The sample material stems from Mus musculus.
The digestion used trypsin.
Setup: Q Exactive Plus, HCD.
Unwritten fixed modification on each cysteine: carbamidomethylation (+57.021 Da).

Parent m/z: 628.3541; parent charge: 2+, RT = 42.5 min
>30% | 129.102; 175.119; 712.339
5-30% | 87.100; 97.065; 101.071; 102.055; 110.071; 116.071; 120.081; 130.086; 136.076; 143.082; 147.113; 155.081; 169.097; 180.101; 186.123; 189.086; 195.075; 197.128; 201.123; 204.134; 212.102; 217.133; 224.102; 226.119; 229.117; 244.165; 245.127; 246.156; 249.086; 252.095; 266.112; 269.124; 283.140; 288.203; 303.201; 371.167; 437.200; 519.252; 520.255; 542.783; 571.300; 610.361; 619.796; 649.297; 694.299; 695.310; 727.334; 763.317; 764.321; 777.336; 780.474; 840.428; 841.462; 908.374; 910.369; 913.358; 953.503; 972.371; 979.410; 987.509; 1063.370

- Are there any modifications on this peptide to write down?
  No modification to report.

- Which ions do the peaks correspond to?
  147.113 → y(1) +K
204.134 → y(2) +G
303.201 → y(3) +V
780.474 → y(7)
189.086 → b(2) +ST
727.334 → b(7)
953.503 → b(9) +II
129.102 → y(1)-H2O
130.086 → y(1)-NH3
186.123 → y(2)-H2O
110.071 → Imm-H

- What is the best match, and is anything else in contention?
  1) STSTVHNIIVGK	confident

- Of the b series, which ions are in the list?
  b2, b7 and b9.

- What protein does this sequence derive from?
  Oxysterol-binding protein 2 (Osbp2, Q5QNQ6), residues 679 to 690.

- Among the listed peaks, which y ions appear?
  y1, y2, y3 and y7.

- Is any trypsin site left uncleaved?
  The peptide contains none.